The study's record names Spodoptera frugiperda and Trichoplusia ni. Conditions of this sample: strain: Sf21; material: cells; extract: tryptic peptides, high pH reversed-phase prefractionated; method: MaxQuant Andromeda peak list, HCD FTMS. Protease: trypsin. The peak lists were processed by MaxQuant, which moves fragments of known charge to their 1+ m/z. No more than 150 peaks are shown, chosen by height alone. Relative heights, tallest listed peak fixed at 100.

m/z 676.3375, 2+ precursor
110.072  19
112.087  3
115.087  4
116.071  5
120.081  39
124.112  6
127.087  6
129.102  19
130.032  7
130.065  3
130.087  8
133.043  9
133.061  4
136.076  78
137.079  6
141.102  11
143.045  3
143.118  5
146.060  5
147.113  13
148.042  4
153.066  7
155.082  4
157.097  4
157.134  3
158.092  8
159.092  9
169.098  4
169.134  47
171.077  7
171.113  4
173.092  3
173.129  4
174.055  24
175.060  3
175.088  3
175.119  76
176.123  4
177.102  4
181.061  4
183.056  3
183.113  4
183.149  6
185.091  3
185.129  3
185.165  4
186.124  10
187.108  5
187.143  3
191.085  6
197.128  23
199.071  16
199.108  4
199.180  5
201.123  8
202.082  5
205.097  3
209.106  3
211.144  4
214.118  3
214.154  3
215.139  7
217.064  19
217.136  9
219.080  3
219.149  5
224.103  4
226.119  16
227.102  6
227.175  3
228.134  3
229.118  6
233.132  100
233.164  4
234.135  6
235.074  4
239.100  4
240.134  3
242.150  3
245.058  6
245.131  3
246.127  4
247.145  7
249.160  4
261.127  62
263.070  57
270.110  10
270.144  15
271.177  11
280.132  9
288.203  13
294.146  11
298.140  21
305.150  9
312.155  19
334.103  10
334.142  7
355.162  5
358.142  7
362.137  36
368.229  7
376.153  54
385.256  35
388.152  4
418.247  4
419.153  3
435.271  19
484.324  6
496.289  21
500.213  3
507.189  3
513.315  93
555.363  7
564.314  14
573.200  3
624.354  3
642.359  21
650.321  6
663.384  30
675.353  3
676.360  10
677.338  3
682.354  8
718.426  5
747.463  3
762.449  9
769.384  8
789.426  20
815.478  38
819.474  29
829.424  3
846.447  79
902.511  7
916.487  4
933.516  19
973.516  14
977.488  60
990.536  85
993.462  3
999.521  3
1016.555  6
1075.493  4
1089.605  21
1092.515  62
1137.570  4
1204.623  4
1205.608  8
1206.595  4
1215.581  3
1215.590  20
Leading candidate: M[Oxidation]DVGNGVVEFIR - firm
Chemical formula: C58H94N16O19S
Theoretical neutral mass: 1350.6602 Da
Precursor error: +0.2 ppm
Matched intensity: 28%
Backbone bonds with an ion: 11 of 11
Precursor neutral mass: 1350.660 Da
Ion assignments: 990.536 -> y9, 175.119 -> y1, 263.070 -> b2, 120.081 -> F immonium, 362.137 -> b3, 663.384 -> y5, 819.474 -> y7, 1089.605 -> y10, 298.140 -> b3-CH4SO, 933.516 -> y8, 435.271 -> y3, 199.071 -> b2-CH4SO, 973.516 -> y9-NH3, 564.314 -> y4, 288.203 -> y2, 271.177 -> y2-NH3, 762.449 -> y6, 158.092 -> y1-NH3, 334.142 -> a3, 245.058 -> b2-H2O, 355.162 -> b4-CH4SO, 235.074 -> a2, 1204.623 -> y11, 916.487 -> y8-NH3, 176.123 -> y1 iso1, 418.247 -> y3-NH3, 112.087 -> R-NH3 immonium, 573.200 -> b6-NH3